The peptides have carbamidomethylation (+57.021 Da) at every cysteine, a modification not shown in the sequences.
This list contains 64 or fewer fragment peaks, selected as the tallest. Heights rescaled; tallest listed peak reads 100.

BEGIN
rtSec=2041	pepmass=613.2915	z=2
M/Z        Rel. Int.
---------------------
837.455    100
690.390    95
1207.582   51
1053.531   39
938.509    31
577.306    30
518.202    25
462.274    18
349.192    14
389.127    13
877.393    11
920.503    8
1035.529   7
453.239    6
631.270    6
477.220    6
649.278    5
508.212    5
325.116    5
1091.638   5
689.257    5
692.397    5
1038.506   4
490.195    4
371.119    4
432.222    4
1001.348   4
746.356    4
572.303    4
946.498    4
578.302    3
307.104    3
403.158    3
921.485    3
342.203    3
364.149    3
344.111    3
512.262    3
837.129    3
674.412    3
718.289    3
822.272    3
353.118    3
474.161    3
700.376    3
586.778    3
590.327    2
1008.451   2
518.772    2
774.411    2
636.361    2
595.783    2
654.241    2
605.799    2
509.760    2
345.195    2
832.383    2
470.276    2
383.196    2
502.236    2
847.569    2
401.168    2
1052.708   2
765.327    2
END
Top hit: GDDTFLDIMAK
Chance of being right: 0.99
Elemental formula: C53H84N12O19S
Intensity explained: 65%
Bonds covered: 8 of 10
Observed mass: 1224.568 Da
Residues the ladder does not order: G1-D2, A10-K11
Fragment ions: 349.192 y3 +MAK; 462.274 y4 +I; 577.306 y5 +D; 690.390 y6 +L; 837.455 y7 +F; 938.509 y8 +T; 1053.531 y9 +D; 389.127 b4; 649.278 b6 +FL; 877.393 b8 +DI; 1008.451 b9 +M; 920.503 y8-H2O; 921.485 y8-NH3; 1035.529 y9-H2O; 371.119 b4-H2O; 631.270 b6-H2O; 342.203 int(LDI); 364.149 int(DTF)

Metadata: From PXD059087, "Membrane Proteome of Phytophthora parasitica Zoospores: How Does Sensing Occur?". Organism(s): Phytophthora nicotianae. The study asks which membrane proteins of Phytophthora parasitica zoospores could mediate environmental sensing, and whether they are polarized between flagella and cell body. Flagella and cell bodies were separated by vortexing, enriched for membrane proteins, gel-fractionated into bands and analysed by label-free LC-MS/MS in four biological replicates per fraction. Digestion of the proteins employed trypsin. MS used: timsTOF Pro.